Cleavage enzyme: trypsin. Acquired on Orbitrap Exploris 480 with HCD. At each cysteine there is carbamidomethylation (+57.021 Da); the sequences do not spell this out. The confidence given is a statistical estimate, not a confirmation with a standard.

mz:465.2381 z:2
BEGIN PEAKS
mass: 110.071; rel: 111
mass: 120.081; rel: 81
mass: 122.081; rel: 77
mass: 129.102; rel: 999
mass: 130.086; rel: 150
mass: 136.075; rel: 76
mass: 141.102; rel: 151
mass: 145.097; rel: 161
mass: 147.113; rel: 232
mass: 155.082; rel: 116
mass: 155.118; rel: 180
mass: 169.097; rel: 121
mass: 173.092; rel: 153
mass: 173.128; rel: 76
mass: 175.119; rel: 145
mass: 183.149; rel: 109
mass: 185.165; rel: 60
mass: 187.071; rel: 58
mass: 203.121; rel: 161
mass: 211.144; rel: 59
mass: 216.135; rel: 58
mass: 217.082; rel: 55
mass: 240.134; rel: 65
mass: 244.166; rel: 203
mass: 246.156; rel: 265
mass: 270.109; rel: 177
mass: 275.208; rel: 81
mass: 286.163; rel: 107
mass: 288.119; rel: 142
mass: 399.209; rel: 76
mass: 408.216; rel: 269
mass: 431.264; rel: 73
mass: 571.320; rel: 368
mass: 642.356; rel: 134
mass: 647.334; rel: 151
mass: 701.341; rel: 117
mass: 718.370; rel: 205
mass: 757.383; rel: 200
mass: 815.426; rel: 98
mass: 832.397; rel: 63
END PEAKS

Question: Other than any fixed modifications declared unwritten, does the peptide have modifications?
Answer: No, there is none to report.

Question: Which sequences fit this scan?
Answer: ATDAPIDAR (confidence 99%)

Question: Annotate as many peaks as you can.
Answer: {"a2": 145.10, "b2-H2O": 155.08, "b2": 173.09, "y1": 175.12, "y2": 246.16, "b3-H2O": 270.11, "y5^2+": 286.16, "b3": 288.12, "y5": 571.32, "y6": 642.36, "y7": 757.38}

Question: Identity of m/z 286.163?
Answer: The peak at m/z 286.163 is assigned to y5^2+, which represents the last 5 residues (PIDAR), charge 2+.

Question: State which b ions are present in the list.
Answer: b2 and b3.

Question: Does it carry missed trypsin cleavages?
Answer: Count: 0.

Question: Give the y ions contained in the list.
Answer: y1, y2, y5, y6 and y7.